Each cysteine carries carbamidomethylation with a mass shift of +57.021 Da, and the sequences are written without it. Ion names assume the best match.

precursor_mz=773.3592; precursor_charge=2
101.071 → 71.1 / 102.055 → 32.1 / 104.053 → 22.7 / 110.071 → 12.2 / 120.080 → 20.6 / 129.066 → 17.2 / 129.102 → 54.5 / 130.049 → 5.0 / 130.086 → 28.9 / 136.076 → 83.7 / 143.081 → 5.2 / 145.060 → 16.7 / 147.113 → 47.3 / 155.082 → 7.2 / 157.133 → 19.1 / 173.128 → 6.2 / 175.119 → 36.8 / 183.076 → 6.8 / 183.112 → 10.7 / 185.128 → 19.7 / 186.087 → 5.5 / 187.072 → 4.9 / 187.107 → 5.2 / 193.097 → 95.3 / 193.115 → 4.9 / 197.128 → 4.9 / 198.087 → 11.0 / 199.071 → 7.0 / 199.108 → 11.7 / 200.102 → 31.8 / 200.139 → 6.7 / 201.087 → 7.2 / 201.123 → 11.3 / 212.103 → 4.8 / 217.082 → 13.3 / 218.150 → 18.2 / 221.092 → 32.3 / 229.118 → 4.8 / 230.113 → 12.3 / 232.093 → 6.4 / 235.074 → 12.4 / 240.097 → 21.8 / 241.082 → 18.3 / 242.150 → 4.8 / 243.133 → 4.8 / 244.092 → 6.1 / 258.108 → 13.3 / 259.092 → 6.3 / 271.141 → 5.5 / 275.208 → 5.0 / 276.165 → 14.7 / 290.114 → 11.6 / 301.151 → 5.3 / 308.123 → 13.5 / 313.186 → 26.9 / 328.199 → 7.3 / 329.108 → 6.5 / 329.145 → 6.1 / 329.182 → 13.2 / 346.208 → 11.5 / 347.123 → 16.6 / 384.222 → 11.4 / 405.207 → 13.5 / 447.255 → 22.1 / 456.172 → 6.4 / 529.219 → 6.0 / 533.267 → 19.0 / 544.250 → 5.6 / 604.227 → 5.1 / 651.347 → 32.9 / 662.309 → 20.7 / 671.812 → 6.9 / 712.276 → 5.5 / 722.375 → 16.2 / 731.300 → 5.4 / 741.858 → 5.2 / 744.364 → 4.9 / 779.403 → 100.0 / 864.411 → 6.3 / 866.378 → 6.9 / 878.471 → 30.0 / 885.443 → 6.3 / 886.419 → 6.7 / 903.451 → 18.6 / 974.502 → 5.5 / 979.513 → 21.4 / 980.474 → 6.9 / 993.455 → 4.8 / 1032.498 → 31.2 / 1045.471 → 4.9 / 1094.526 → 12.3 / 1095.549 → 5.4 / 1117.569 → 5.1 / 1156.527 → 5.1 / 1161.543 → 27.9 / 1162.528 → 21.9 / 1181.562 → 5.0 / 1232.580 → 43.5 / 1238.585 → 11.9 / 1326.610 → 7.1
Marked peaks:
imm Q 101.071
imm F 120.080
y1-H2O+ 129.102
y1-NH3+ 130.086
imm Y 136.076
y1+ 147.113
internal GAG 186.087
a2+ 193.097
y2-H2O+ 200.139
y2-NH3+ 201.123
y2+ 218.150
b2+ 221.092
internal SGS 232.093
b3-H2O+ 290.114
internal TQA 301.151
b3+ 308.123
y3-H2O+ 328.199
y3-NH3+ 329.182
y3+ 346.208
y4+ 447.255
y6+ 651.347
y7+ 722.375
y8+ 779.403
y9+ 878.471
y10+ 979.513
y11+ 1094.526
y12+ 1181.562
y13+ 1238.585
Interpretation: GYSGSDTVGAGFTQAK [confident, 99%]
Modified residues: none
Chemical formula: C66H100N18O25
Protein: Heat shock 70 kDa protein 12A (HSPA12A, O43301)
Location: 265-280
Species: Homo sapiens
Residues whose order the peaks leave open: G1-Y2, G11-F12

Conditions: This sample is of Homo sapiens origin. Sample conditions: run type: fraction series; material: post-mortem brain tissue; clinical group: dementia; fraction: ERLIC fraction 11. Tandem mass spectra were obtained by HCD.